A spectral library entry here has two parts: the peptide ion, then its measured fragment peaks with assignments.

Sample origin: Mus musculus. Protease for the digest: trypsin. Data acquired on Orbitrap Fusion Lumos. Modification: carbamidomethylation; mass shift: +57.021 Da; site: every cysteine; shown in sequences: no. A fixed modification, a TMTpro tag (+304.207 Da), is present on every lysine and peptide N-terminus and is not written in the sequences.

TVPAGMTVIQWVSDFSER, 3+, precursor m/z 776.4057
1. x: 110.071; abundance: 4
2. x: 120.080; abundance: 13; annotation: imm F
3. x: 136.075; abundance: 5
4. x: 158.092; abundance: 4; annotation: y1-17
5. x: 159.091; abundance: 10; annotation: imm W
6. x: 169.097; abundance: 4; annotation: PA internal
7. x: 173.128; abundance: 4; annotation: TV-28 internal
8. x: 175.119; abundance: 20; annotation: y1
9. x: 201.123; abundance: 4; annotation: TV internal
10. x: 215.084; abundance: 6
11. x: 226.118; abundance: 9; annotation: PAG internal
12. x: 230.170; abundance: 7
13. x: 242.149; abundance: 8; annotation: IQ internal
14. x: 258.160; abundance: 3
15. x: 269.122; abundance: 6
16. x: 272.106; abundance: 17
17. x: 287.134; abundance: 4; annotation: y2-17
18. x: 287.150; abundance: 4; annotation: QW-28 internal
19. x: 297.135; abundance: 4
20. x: 304.161; abundance: 3; annotation: y2
21. x: 305.214; abundance: 7; annotation: whole tag
22. x: 315.145; abundance: 4; annotation: QW internal
23. x: 356.156; abundance: 6
24. x: 374.166; abundance: 5; annotation: y3-17
25. x: 388.288; abundance: 4
26. x: 391.193; abundance: 7; annotation: y3
27. x: 406.261; abundance: 23; annotation: b1
28. x: 418.298; abundance: 6
29. x: 420.241; abundance: 3
30. x: 440.195; abundance: 20
31. x: 451.319; abundance: 21
32. x: 477.335; abundance: 8; annotation: a2
33. x: 487.319; abundance: 9; annotation: b2-18
34. x: 505.330; abundance: 97; annotation: b2
35. x: 538.261; abundance: 47; annotation: y4
36. x: 564.403; abundance: 3
37. x: 602.382; abundance: 8; annotation: b3
38. x: 645.424; abundance: 5; annotation: a4
39. x: 653.287; abundance: 11; annotation: y5
40. x: 664.371; abundance: 4
41. x: 673.419; abundance: 44; annotation: b4
42. x: 730.440; abundance: 100; annotation: b5
43. x: 740.319; abundance: 39; annotation: y6
44. x: 833.483; abundance: 4; annotation: a6
45. x: 839.387; abundance: 41; annotation: y7
46. x: 861.480; abundance: 27; annotation: b6
47. x: 918.505; abundance: 3
48. x: 944.517; abundance: 75; annotation: b7-18
49. x: 962.528; abundance: 36; annotation: b7
50. x: 1015.591; abundance: 6
51. x: 1025.466; abundance: 60; annotation: y8
52. x: 1043.585; abundance: 15; annotation: b8-18
53. x: 1061.595; abundance: 11; annotation: b8
54. x: 1133.548; abundance: 14
55. x: 1136.501; abundance: 23; annotation: y9-17
56. x: 1136.517; abundance: 4
57. x: 1153.524; abundance: 37; annotation: y9
58. x: 1174.677; abundance: 6; annotation: b9
59. x: 1231.571; abundance: 3
60. x: 1266.606; abundance: 31; annotation: y10
61. x: 1365.676; abundance: 8; annotation: y11
62. x: 1389.718; abundance: 3
63. x: 1396.656; abundance: 31
64. x: 1552.777; abundance: 15
Match confidence: 99%